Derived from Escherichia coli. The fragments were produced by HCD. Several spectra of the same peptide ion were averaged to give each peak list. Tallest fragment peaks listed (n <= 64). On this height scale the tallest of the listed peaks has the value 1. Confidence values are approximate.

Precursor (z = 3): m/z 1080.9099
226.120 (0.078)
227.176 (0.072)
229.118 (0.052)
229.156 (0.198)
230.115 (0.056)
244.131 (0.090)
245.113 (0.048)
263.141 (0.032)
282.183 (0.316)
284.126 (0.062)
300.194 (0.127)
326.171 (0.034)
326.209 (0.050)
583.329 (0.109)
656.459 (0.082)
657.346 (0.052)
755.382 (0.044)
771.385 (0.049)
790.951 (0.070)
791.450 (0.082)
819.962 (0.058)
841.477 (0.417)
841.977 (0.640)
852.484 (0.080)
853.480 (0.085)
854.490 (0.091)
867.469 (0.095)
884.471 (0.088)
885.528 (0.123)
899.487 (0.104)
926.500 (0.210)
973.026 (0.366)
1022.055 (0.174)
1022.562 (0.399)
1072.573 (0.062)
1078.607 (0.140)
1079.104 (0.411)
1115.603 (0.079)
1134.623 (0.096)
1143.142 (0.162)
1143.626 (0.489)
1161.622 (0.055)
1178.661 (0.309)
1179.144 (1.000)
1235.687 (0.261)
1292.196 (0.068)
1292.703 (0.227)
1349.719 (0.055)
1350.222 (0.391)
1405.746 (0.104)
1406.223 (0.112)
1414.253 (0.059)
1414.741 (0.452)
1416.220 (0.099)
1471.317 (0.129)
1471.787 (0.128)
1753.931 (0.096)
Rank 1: VSLLEDNLAELVFDTPLWLADN(+0.98)DRLVLR (prob. 0.99)
Calculated monoisotopic mass: 3239.7078 Da
From protein: Selenocysteine-specific elongation factor (selB, P14081)
Residues: 297-324
Species: Escherichia coli
Annotation:
226.120 (0.078) <?>
227.176 (0.072) <int LL>
229.118 (0.052) <?>
229.156 (0.198) <?>
230.115 (0.056) <?>
244.131 (0.090) <?>
245.113 (0.048) <?>
263.141 (0.032) <?>
282.183 (0.316) <b3-H2O>
284.126 (0.062) <?>
300.194 (0.127) <b3>
326.171 (0.034) <?>
326.209 (0.050) <?>
583.329 (0.109) <?>
656.459 (0.082) <y5>
657.346 (0.052) <b6>
755.382 (0.044) <?>
771.385 (0.049) <b7>
790.951 (0.070) <?>
791.450 (0.082) <y13²⁺>
819.962 (0.058) <?>
841.477 (0.417) <?>
841.977 (0.640) <y14²⁺>
852.484 (0.080) <?>
853.480 (0.085) <?>
854.490 (0.091) <?>
867.469 (0.095) <b8-NH3>
884.471 (0.088) <b8>
885.528 (0.123) <?>
899.487 (0.104) <y15²⁺>
926.500 (0.210) <?>
973.026 (0.366) <y16²⁺>
1022.055 (0.174) <?>
1022.562 (0.399) <y17²⁺>
1072.573 (0.062) <y9>
1078.607 (0.140) <?>
1079.104 (0.411) <y18²⁺>
1115.603 (0.079) <?>
1134.623 (0.096) <y19-H2O²⁺>
1143.142 (0.162) <?>
1143.626 (0.489) <y19²⁺>
1161.622 (0.055) <?>
1178.661 (0.309) <?>
1179.144 (1.000) <y20²⁺>
1235.687 (0.261) <y21²⁺>
1292.196 (0.068) <?>
1292.703 (0.227) <y22²⁺>
1349.719 (0.055) <?>
1350.222 (0.391) <y23²⁺>
1405.746 (0.104) <y24-H2O²⁺>
1406.223 (0.112) <y24-NH3²⁺>
1414.253 (0.059) <?>
1414.741 (0.452) <y24²⁺>
1416.220 (0.099) <?>
1471.317 (0.129) <?>
1471.787 (0.128) <?>
1753.931 (0.096) <?>